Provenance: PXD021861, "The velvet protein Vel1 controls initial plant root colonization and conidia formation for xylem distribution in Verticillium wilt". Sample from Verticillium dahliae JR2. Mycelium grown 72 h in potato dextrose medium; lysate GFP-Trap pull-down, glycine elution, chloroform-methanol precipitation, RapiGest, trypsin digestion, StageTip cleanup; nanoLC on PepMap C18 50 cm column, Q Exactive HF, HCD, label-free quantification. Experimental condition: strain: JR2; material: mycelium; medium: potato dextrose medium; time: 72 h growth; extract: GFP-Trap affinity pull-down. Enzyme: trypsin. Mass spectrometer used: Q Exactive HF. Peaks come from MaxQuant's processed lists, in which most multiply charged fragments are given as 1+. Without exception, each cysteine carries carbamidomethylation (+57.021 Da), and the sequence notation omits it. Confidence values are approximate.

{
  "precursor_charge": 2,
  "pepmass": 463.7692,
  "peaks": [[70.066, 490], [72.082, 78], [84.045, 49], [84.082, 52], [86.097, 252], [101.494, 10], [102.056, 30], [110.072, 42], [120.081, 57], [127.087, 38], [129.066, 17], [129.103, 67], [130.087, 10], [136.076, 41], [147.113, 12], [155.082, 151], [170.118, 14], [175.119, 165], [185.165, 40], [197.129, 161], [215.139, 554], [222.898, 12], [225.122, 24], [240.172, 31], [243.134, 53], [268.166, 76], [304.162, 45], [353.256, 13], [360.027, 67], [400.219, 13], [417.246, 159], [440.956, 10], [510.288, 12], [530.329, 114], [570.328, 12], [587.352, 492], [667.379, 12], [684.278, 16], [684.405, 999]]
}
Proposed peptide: ELPGLLER [99%]
Mods: none
Elemental formula: C41H71N11O13
Calculated mass: 925.5233 Da
Bonds covered: 6 of 7
Neutral mass: 925.524 Da
Residues the ladder does not order: E1-L2
Explained peaks:
ion	m/z
y1	175.119
y2	304.162
y3	417.246
y4	530.329
y5	587.352
y6	684.405
b2	243.134
b5	510.288
y3-NH3	400.219
y5-NH3	570.328
y6-NH3	667.379
b2-H2O	225.122
a1	102.056
a2	215.139
PG-CO internal	127.087
PG internal	155.082
LPG internal	268.166
immonium P	70.066
immonium E-H2O	84.045
immonium L/I	86.097